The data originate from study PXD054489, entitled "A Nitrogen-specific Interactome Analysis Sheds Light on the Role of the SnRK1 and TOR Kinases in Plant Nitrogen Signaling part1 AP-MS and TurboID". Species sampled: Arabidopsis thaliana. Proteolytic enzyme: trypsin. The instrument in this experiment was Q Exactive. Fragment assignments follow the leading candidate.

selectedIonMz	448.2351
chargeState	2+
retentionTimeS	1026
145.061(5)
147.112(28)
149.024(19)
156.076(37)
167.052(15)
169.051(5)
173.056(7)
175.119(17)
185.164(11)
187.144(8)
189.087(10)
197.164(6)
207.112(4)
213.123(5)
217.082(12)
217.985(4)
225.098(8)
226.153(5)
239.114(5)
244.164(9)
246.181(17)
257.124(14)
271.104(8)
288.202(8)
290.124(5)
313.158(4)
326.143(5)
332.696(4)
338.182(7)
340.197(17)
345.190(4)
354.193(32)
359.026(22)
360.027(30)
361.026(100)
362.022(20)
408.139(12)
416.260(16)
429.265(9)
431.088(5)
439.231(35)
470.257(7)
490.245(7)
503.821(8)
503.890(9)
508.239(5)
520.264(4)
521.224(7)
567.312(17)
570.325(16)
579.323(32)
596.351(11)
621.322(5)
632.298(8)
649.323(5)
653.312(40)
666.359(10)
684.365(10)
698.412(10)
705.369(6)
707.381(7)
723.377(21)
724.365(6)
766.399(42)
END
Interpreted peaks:
156.08: y1+ +H
257.12: y2+ +T
570.33: y5+ +SLL
707.38: y6+ +H
354.19: y6++
189.09: b2+ +ST
326.14: b3+ +H
239.11: y2-H2O+
345.19: y6-H2O++
439.23: parent-H2O++
Peptide: STHSLLTH
Match probability: 85%
Molecular formula: C38H62N12O13; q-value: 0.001; Observed mass: 894.456 Da